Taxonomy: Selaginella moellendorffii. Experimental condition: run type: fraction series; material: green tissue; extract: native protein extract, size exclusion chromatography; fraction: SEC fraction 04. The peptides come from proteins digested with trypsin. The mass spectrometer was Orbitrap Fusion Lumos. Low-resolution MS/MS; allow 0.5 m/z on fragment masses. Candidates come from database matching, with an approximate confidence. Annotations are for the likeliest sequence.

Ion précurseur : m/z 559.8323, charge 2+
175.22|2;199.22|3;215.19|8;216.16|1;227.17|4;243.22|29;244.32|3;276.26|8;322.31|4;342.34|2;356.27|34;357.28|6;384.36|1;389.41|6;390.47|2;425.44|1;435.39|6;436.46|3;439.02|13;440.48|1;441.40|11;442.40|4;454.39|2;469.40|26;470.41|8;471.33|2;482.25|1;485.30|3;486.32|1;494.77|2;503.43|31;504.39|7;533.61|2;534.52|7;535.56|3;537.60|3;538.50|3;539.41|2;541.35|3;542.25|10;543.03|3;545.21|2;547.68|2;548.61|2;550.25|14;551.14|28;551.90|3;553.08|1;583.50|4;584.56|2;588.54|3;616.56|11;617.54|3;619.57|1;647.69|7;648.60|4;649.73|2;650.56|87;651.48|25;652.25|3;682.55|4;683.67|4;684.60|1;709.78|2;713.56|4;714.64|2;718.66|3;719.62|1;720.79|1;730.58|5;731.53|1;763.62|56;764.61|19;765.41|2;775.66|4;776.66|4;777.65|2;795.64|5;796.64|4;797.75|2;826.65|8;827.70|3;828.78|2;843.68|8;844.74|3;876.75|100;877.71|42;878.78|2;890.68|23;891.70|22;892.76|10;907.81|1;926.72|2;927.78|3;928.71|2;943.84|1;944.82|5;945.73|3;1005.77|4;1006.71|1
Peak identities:
  215.19 a2
  243.22 b2
  276.26 y2
  356.27 b3
  357.28 b3 M+1
  389.41 y3
  390.47 y3 M+1
  439.02 y7++
  441.40 a4
  469.40 b4
  470.41 b4 M+1
  503.43 y4
  504.39 y4 M+1
  551.14 precursor-H2O++
  616.56 b5
  617.54 b5 M+1
  650.56 y5
  651.48 y5 M+1
  713.56 b6-NH3
  714.64 b6-NH3 M+1
  730.58 b6
  731.53 b6 M+1
  763.62 y6
  764.61 y6 M+1
  826.65 b7-NH3
  827.70 b7-NH3 M+1
  843.68 b7
  844.74 b7 M+1
  876.75 y7
  877.71 y7 M+1
  926.72 b8-H2O
  927.78 b8-NH3
  928.71 b8-NH3 M+1
  944.82 b8
  945.73 b8 M+1
  1005.77 y8
  1006.71 y8 M+1
Proposed sequence: LELLFNLTR
Match probability: 99%
Modifications: none; Chemical formula: C52H87N13O14; Calculated mass: 1117.6495 Da; Precursor error: +0.4 ppm; Explained intensity: 72%; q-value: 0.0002; Precursor neutral mass: 1117.650 Da; Residues the ladder does not order: none